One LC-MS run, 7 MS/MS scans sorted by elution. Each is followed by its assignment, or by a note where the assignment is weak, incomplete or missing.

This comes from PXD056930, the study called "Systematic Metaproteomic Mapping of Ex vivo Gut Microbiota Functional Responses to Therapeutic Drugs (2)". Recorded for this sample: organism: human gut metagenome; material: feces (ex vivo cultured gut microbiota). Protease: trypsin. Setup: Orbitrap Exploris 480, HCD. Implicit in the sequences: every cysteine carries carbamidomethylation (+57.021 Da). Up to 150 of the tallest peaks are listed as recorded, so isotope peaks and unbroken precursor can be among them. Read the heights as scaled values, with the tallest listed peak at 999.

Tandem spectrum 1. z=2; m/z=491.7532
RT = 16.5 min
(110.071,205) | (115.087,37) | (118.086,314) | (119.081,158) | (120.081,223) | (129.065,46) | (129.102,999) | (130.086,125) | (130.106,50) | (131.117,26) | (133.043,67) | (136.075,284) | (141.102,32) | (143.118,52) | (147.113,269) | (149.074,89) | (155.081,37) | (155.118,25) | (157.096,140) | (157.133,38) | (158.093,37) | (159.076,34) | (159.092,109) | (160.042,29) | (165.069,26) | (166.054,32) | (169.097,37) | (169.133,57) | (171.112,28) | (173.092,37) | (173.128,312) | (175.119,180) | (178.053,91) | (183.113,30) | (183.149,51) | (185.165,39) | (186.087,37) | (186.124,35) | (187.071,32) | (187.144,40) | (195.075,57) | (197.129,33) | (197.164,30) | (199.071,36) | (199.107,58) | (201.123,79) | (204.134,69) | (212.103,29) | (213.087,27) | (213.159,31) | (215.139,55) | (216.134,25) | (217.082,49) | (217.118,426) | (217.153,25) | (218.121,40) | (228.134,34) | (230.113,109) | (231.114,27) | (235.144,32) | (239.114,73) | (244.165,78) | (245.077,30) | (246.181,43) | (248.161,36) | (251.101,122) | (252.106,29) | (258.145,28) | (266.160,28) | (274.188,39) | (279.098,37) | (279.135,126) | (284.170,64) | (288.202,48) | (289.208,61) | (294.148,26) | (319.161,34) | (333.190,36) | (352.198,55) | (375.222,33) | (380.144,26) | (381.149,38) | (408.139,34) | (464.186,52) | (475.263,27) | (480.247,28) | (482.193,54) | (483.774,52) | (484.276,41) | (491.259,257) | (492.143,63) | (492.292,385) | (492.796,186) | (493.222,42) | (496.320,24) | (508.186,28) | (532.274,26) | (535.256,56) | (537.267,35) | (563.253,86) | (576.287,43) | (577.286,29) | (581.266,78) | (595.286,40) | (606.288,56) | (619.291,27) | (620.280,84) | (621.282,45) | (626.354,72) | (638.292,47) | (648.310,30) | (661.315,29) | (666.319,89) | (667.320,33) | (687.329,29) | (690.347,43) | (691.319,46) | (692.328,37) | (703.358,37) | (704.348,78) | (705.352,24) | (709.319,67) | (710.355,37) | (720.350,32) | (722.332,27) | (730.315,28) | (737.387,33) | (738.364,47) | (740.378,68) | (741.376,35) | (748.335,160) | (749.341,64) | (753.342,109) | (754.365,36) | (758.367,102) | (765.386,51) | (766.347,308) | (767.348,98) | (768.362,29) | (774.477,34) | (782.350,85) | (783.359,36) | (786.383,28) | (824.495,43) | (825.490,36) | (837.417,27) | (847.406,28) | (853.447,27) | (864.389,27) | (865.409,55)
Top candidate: EGGHTVGAGVV
P(correct): 99%
Peaks accounted for: y1 118.086, b9 766.347, H immonium 110.071, b9-18 748.335, b9 iso1 767.348, b6-18 563.253, b7-18 620.280, b6 581.266, b8 709.319, b9-18 iso1 749.341, b10 865.409, b5 482.193, b5-18 464.186, b7 638.292, b8-18 691.319, b7-18 iso1 621.282, b4 381.149, b8-18 iso1 692.328, a2 159.076, b2 187.071, b10-18 847.406, a10 837.417, y10 853.447, y2 217.153

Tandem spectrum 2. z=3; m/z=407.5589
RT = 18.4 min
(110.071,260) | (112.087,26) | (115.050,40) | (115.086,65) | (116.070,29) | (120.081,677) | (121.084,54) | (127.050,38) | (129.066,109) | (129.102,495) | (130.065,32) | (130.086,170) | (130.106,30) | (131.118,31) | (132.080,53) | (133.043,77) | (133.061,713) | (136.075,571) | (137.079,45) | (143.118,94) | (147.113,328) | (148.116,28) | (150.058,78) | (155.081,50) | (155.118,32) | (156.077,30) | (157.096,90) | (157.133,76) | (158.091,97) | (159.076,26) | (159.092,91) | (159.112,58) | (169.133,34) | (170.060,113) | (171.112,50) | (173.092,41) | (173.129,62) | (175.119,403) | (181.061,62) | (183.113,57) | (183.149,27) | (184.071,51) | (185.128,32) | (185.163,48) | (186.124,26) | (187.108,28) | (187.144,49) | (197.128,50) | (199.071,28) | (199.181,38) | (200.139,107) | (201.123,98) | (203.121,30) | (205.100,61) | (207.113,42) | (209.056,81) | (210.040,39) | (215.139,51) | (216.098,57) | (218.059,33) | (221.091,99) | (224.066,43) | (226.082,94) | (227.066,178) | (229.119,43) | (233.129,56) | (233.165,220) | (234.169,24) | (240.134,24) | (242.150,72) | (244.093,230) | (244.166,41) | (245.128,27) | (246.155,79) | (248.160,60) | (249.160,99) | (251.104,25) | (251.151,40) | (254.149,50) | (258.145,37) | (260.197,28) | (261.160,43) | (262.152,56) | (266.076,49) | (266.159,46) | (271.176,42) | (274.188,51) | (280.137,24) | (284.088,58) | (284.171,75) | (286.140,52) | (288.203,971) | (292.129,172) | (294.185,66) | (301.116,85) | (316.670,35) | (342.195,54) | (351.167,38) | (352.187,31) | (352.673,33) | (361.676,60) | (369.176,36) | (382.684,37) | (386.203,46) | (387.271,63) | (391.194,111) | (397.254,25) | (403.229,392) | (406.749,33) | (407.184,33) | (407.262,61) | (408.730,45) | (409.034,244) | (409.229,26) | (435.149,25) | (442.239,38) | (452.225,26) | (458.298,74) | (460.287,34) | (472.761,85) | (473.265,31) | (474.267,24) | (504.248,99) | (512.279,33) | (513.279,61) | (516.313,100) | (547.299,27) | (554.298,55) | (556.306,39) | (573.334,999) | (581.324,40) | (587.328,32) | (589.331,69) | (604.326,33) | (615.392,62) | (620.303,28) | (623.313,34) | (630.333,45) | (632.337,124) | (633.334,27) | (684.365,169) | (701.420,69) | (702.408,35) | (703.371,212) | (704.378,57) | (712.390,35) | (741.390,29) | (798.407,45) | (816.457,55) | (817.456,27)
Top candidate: IYGALAKEEAR
P(correct): 95%
Peaks accounted for: Y immonium 136.075, y1 175.119, y6 703.371, y5 632.337, y4 504.248, a2 249.160, y1-17 158.091, y9^2+ 472.761, y2 246.155, b6 589.331, y6 iso1 704.378, y7 816.457, y10^2+ 554.298, Y immonium iso1 137.079, y5^2+ 316.670, y6^2+ 352.187, y9^2+ iso1 473.265, y7 iso1 817.456, R-17 immonium 112.087

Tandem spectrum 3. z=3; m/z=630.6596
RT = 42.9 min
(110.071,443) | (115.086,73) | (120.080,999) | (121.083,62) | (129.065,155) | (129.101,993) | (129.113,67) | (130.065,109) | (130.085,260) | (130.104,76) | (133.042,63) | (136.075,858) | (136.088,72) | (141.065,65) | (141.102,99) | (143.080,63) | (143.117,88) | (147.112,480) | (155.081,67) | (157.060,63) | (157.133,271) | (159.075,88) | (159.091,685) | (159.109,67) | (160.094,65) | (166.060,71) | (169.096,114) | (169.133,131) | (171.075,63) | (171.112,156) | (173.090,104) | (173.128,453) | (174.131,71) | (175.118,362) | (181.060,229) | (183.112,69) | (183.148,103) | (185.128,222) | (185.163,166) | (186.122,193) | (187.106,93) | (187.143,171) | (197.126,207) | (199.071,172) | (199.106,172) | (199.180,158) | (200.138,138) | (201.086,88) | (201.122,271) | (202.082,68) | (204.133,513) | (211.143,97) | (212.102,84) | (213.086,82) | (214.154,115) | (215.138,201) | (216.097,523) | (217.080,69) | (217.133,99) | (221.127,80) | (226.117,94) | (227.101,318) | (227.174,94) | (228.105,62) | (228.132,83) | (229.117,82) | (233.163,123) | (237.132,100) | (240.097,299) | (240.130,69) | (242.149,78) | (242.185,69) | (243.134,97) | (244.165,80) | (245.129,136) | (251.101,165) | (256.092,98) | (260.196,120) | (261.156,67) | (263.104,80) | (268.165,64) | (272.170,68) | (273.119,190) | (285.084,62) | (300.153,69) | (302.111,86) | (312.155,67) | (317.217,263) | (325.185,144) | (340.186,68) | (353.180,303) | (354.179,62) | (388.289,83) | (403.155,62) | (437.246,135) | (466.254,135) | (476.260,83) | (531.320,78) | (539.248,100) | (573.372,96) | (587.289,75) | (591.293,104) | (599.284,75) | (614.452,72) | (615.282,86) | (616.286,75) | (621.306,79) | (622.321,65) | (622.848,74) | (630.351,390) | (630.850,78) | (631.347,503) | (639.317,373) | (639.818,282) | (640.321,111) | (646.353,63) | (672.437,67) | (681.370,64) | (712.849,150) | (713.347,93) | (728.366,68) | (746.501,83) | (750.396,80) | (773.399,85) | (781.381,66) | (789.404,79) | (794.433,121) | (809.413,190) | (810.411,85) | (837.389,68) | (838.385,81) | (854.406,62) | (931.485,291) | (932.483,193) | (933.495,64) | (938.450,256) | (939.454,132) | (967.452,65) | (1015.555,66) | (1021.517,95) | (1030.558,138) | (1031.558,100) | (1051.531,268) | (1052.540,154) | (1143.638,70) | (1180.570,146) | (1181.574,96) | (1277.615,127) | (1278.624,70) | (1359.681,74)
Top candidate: SQGAWDTLVHNTYVLGK selected as M+1
P(correct): 99%
Peaks accounted for: y1-18 129.101, Y immonium 136.075, W immonium 159.091, b2 216.097, y2 204.133, y1 147.112, H immonium 110.071, y8 931.485, y3 317.217, y1-17 130.085, y8 iso1 932.483, y2-18 186.122, b3 273.119, b2-17 199.071, y9 1030.558, y8^2+ 466.254, y7 794.433, b10-18^2+ 539.248, y9 iso1 1031.558, b3-17 256.092, y2-17 187.106, y13^2+ 773.399, y11^2+ 622.848, y10 1143.638, y3^2+ 159.109, W immonium iso1 160.094, y8 iso2 933.495, internal WDT 403.155

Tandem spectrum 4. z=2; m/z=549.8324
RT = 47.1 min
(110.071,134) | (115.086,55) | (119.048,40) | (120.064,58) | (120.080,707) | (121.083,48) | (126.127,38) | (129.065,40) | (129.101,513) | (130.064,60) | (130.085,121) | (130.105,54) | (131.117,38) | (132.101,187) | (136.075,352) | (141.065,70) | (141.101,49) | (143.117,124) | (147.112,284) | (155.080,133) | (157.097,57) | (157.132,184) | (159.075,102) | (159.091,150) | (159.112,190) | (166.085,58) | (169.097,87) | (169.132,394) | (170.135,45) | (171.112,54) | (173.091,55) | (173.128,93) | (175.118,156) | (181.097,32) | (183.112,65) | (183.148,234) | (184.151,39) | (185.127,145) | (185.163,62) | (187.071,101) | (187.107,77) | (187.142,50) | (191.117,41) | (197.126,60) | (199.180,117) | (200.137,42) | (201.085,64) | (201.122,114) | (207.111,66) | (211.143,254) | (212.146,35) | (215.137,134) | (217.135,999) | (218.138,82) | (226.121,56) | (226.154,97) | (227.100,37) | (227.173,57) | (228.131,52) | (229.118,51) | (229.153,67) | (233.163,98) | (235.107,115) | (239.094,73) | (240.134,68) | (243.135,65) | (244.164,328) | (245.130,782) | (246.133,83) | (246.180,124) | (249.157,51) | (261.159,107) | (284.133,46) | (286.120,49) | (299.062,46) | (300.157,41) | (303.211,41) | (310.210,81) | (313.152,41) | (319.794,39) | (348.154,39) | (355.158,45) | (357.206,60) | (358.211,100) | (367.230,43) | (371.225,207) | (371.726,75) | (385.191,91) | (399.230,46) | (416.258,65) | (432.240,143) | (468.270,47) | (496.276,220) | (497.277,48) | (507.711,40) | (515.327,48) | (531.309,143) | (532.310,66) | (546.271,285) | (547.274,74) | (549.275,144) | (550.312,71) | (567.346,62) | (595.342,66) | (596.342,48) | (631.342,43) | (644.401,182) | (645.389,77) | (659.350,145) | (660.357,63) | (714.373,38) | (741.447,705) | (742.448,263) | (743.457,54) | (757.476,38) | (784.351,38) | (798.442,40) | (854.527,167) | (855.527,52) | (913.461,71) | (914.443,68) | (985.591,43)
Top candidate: IMIPLVGEVK
P(correct): 99%
Peaks accounted for: a2 217.135, b2 245.130, y7 741.447, y1-18 129.101, y1 147.112, y7 iso1 742.448, internal PLVGE 496.276, y7^2+ 371.225, y6 644.401, y8 854.527, y5 531.309, y4 432.240, y2 246.180, y1-17 130.085, b3 358.211, b2 iso1 246.133, a2 iso1 218.138, internal PLV 310.210, y7^2+ iso1 371.726, y2-17 229.153, y5 iso1 532.310, internal PLVGEV 595.342, y3-18 357.206, y7 iso2 743.457, y1-18 iso1 130.105, y8 iso1 855.527, internal PLVGEV iso1 596.342, internal PLVGE iso1 497.277, internal PLVG 367.230

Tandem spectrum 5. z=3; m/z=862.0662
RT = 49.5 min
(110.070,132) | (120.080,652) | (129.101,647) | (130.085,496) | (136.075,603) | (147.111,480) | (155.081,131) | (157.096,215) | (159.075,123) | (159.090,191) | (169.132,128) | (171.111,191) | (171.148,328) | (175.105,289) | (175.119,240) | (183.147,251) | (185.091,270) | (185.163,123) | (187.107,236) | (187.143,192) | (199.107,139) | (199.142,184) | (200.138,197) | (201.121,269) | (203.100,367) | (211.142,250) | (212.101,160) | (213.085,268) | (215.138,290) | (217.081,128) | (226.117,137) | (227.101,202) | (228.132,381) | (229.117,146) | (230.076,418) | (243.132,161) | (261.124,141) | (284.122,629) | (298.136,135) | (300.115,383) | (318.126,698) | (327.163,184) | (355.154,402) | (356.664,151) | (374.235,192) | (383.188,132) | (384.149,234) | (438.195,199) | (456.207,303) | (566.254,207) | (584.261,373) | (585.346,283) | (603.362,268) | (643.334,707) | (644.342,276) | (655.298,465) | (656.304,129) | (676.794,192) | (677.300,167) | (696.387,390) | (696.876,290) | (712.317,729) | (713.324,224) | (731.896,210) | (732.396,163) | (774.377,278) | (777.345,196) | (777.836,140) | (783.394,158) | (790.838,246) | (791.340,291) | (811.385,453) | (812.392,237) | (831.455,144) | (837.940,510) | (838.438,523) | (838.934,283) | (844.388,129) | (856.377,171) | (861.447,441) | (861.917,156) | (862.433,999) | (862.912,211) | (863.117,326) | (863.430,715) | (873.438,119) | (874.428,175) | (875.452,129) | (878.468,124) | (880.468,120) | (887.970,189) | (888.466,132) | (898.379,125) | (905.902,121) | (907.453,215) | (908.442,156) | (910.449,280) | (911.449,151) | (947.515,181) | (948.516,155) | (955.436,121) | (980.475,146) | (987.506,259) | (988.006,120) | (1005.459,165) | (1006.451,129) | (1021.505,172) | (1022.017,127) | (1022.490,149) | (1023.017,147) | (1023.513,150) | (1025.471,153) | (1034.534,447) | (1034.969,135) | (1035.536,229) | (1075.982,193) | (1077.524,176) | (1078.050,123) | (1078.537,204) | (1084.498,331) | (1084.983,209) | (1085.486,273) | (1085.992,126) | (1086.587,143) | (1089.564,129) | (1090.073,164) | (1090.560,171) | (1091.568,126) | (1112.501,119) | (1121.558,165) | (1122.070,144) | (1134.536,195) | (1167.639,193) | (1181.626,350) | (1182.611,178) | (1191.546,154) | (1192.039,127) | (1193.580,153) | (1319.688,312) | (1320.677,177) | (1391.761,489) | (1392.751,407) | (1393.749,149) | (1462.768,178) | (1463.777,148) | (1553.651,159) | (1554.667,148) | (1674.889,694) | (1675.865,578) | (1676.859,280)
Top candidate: TTDVTGTIELPEGVEMVMPGDNIK with a calcium ion in place of two protons (+37.947 Da) (unlocalised)
P(correct): 40%
Peaks accounted for: y6 643.334, b3 318.126, y1-18 129.101, y1-17 130.085, y1 147.111, b3-18 300.115, b2 203.100, y20^2+ 1084.498, a2 175.105, y7 774.377, y6 iso1 644.342, b2-18 185.091, internal PGDN 384.149, y20-17^2+ 1075.982, y3 374.235, precursor-17^3+ 856.377, y18^2+ 1005.459, y14 1553.651, y22^2+ 1191.546, y14 iso1 1554.667, y22^2+ iso1 1192.039, y16^2+ 898.379, y8 873.438

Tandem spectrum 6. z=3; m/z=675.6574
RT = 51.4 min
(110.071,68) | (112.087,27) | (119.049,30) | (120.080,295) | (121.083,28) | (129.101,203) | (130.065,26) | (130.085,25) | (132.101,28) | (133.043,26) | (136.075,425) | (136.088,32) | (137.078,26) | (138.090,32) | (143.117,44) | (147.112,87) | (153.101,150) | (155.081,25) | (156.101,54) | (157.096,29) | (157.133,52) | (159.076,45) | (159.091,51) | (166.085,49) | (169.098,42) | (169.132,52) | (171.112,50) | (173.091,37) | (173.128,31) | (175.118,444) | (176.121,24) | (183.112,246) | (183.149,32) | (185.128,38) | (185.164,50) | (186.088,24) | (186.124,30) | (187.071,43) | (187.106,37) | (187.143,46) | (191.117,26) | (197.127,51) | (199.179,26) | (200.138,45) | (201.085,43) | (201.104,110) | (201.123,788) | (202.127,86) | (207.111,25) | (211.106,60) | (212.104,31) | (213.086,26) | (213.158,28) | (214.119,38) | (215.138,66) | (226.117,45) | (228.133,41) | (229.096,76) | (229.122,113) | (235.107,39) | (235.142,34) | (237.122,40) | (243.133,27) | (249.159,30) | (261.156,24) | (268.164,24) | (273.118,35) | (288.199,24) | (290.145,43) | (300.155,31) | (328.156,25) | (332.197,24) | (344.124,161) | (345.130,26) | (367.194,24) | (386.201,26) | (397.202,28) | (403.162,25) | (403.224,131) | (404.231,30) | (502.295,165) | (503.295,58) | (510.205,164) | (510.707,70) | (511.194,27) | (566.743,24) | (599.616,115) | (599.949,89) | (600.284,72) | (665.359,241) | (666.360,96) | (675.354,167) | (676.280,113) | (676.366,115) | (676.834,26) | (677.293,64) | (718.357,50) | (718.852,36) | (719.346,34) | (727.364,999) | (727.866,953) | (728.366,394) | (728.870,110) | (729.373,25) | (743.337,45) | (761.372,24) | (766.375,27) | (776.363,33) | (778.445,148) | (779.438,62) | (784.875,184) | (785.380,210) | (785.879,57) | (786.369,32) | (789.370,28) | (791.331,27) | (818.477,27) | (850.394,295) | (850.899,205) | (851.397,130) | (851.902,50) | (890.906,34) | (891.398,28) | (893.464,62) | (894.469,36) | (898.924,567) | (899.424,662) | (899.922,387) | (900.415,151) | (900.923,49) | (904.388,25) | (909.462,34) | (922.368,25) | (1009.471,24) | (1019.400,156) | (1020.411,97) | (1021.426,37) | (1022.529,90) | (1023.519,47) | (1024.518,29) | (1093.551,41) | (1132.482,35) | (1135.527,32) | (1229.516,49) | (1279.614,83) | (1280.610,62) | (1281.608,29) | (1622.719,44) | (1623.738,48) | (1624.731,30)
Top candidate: EVPMDPQLAEDIYVLDR, carrying a sodium ion in place of a proton (+21.982 Da) at an undetermined site
P(correct): 90%
Peaks accounted for: a2 201.123, y15^2+ iso1 899.424, y15^2+ 898.924, y1 175.118, Y immonium 136.075, y15^2+ iso2 899.922, y14^2+ 850.394, y5 665.359, y13^2+ iso1 785.380, y14^2+ iso1 850.899, y13^2+ 784.875, y4 502.295, y6 778.445, y3 403.224, y14^2+ iso2 851.397, y15^3+ 599.616, b2 229.122, y5 iso1 666.360, y8 1022.529, y15^3+ iso1 599.949, a2 iso1 202.127, y15^3+ iso2 600.284, y7 893.464, b2-18 211.106, y4 iso1 503.295, y13^2+ iso2 785.879, internal VP-28 169.132, internal LA-28 157.133, internal VP 197.127, y14^2+ iso3 851.902, internal VL-28 185.164, b11-18 1229.516, internal PQ 226.117, b14 1622.719, internal AE 201.085, y2 290.145, y9 1093.551, internal LA 185.128, internal AE-28 173.091, y7 iso1 894.469, b10 1132.482, y2-17 273.118, y13-17^2+ 776.363, y3 iso1 404.231, internal VL 213.158, R-17 immonium 112.087, y3-17 386.201, Y immonium iso1 137.078, y1 iso1 176.121

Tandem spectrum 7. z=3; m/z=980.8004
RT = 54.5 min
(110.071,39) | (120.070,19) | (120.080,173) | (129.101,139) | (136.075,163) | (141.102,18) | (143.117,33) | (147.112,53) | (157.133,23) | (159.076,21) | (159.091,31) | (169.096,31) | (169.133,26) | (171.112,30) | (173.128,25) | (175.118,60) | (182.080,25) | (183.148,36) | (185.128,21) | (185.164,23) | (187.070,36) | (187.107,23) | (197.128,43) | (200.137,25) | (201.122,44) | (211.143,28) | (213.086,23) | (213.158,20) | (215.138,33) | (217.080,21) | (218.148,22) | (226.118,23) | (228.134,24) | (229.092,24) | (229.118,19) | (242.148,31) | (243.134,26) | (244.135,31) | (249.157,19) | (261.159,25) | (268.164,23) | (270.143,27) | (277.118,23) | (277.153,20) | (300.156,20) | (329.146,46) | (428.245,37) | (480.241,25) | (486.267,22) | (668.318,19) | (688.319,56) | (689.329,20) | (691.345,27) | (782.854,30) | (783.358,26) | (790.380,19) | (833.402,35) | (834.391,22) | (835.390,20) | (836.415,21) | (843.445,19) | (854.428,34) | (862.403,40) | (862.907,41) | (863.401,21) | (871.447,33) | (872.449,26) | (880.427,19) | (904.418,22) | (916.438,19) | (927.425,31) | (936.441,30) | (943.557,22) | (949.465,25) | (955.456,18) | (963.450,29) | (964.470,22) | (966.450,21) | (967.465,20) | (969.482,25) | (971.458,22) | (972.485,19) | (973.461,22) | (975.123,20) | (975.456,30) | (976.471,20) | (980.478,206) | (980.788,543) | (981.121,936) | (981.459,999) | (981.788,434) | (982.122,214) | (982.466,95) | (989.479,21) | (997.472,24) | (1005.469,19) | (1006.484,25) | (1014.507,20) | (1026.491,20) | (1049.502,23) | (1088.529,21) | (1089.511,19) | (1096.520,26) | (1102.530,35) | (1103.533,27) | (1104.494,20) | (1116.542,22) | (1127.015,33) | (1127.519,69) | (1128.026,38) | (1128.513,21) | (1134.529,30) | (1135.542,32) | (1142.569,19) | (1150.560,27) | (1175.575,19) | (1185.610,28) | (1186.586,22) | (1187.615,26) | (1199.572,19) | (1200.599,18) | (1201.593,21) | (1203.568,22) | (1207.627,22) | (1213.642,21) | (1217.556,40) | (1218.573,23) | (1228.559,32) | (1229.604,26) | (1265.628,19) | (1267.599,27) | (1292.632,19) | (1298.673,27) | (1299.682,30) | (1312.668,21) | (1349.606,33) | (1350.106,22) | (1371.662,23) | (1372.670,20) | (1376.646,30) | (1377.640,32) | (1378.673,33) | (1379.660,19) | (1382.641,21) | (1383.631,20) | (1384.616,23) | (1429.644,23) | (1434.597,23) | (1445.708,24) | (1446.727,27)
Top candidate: SRIESDFLGELEIPDEAYYGVQTMR, carrying a sodium ion in place of a proton (+21.982 Da) at an undetermined site
P(correct): 40%
Peaks accounted for: precursor^3+ iso2 981.459, precursor^3+ iso1 981.121, precursor^3+ 980.788, precursor^3+ iso3 981.788, F immonium 120.080, Y immonium 136.075, y19^2+ iso1 1127.519, y1 175.118, b6 688.319, b15^2+ iso1 862.907, b15^2+ 862.403, y10 1217.556, y19^2+ iso2 1128.026, y7 854.428, y19^2+ 1127.015, b10 iso1 1135.542, b12 iso1 1377.640, b2 244.135, b12 1376.646, b10 1134.529, y13^2+ 782.854, b22^2+ 1267.599, y6 691.345, y13^2+ iso1 783.358, b11-18 1229.604, y12-17 1434.597, b10-18 1116.542, b21^2+ 1203.568, b4 486.267, y9 1088.529, y7-18 836.415, internal LGE 300.156, b6 iso1 689.329